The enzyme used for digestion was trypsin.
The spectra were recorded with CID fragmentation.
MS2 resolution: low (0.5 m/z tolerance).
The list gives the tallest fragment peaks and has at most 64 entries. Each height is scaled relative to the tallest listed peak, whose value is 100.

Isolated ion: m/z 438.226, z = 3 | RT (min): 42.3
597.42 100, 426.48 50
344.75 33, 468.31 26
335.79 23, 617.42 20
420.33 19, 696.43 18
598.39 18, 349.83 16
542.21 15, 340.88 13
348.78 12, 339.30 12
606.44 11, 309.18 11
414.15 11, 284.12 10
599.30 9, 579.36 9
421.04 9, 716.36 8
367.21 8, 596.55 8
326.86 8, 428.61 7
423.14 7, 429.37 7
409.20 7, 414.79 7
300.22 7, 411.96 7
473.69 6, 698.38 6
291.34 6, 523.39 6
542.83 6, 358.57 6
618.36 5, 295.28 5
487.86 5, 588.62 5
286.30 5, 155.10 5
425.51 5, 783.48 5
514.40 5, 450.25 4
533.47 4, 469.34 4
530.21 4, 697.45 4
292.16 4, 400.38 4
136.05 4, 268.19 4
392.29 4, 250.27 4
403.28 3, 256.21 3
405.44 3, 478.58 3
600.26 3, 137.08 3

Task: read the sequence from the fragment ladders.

The precursor, m/z 438.226 with charge state 3+, has neutral mass 1311.656 Da.

With water plus a proton (19.018) as the starting point, the y ladder from the C-terminus reads:
y ion 155.10: +136.08 = a stretch that the mass alone does not identify
y ion 268.19: +113.09 = L/I
y ion 339.30: +71.11 = A
y ion 468.31: +129.01 = E
y ion 597.42: +129.11 = E
y ion 696.43: +99.01 = V
y ion 783.48: +87.05 = S
MH+ exceeds the last y ion by 529.18, corresponding to a stretch that the mass alone does not identify

The b series goes from the N-terminus, and its starting value is a proton (1.007):
b ion 367.21: +366.20 = a stretch that the mass alone does not identify
b ion 530.21: +163.00 = Y
b ion 617.42: +87.21 = S
b ion 716.36: +98.94 = V

These singly charged ions give only part of the sequence: [gap 366.20]YSVEEAL[gap 136.08]. L = Leu or Ile.

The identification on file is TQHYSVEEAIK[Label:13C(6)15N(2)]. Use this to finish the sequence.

TQH accounts for the 366.20 gap (calc. 366.165).
K[Label:13C(6)15N(2)] accounts for the 136.08 gap (calc. 136.109).
Total: 1311.655 Da calculated, 1311.656 Da from the precursor.

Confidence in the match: secure
Peak annotations: y5 597.42 | y4 468.31 | b5 617.42 | y6 696.43 | y5 iso1 598.39 | b6-H2O++ 349.83 | y9++ 542.21 | y6++ 348.78 | y3 339.30 | y10++ 606.44 | b5++ 309.18 | b7-H2O++ 414.15 | y5-H2O 579.36 | b6 716.36 | b3 367.21 | b6-H2O 698.38 | b9++ 523.39 | b5 iso1 618.36 | b8++ 487.86 | y1 155.10 | y7 783.48 | y4 iso1 469.34 | b4 530.21 | y6 iso1 697.45 | imm. Y 136.05 | y2 268.19 | y7++ 392.29 | y2-H2O 250.27